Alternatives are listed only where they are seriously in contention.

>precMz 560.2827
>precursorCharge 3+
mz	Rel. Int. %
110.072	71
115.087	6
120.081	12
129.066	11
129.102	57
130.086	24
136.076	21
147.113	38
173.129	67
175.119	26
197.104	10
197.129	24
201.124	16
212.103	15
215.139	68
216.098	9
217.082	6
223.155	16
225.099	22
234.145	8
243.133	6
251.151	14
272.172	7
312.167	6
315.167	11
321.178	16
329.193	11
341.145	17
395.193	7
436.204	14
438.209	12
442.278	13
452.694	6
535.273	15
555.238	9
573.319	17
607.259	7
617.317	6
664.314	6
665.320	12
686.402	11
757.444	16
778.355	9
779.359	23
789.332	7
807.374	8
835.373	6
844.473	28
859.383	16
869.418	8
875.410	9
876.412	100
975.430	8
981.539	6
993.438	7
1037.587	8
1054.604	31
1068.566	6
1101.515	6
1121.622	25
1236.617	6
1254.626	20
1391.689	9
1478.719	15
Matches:
1) TVSHGESHSALMLGPR (prob. 99%)
Mods: none | Monoisotopic mass: 1677.8257 Da | Cleavages seen: 13 of 15 | Species: Spodoptera frugiperda | Precursor neutral mass: 1677.826 Da
What each peak is: 110.072 = imm H; 173.129 = a2; 175.119 = y1; 201.124 = b2; 272.172 = y2; 312.167 = y3-NH3; 329.193 = y3; 442.278 = y4; 573.319 = y5; 686.402 = y6; 757.444 = y7; 807.374 = a8; 835.373 = b8; 844.473 = y8; 975.430 = b10-H2O; 981.539 = y9; 993.438 = b10; 1068.566 = y10; 1236.617 = y12-H2O; 1254.626 = y12; 1391.689 = y13; 1478.719 = y14

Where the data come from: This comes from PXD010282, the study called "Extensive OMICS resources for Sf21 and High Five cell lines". Species in the dataset: Spodoptera frugiperda and Trichoplusia ni. Recorded for this sample: strain: Sf21; material: cells; extract: tryptic peptides, high pH reversed-phase prefractionated; method: MaxQuant Andromeda peak list, HCD FTMS. Peptides were generated by digestion with trypsin. The software merged each recognised isotope cluster into one peak at charge 1.